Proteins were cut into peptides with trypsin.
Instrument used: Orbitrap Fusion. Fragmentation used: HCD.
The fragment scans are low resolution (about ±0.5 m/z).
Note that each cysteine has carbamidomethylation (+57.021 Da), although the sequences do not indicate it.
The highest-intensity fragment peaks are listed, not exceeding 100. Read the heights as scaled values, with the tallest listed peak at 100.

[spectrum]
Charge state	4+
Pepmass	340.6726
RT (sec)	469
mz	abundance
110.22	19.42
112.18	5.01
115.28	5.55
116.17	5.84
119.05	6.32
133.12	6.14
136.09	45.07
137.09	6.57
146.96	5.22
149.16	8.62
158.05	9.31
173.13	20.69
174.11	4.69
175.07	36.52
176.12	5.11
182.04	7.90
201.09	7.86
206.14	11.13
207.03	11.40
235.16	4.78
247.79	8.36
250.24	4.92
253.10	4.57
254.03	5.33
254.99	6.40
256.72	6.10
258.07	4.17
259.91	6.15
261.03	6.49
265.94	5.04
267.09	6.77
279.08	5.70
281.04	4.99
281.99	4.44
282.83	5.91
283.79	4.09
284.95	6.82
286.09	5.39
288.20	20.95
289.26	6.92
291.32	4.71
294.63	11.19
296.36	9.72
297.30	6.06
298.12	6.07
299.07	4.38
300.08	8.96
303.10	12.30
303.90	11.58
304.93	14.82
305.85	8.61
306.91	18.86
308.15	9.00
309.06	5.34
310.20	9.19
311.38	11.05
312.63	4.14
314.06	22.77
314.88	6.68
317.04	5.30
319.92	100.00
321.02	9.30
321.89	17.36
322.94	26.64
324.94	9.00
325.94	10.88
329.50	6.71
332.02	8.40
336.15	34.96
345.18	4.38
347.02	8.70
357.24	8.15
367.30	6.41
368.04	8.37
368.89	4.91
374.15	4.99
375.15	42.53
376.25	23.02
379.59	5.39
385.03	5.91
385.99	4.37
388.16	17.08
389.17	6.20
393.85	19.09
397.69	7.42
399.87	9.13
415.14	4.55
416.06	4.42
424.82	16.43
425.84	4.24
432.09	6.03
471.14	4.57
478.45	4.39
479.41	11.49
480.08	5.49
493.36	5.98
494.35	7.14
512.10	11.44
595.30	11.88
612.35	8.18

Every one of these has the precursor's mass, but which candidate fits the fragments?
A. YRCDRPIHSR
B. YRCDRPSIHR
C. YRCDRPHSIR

Answer: C

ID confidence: near certain, 99%
Ions assigned:
175.07  y1
288.20  y2
375.15  y3
512.10  y4
319.92  b2
480.08  b3
595.30  b4
424.82  b6(2+)
158.05  y1-NH3
303.10  b2-NH3
336.15  precursor-H2O(4+)
136.09  immonium Y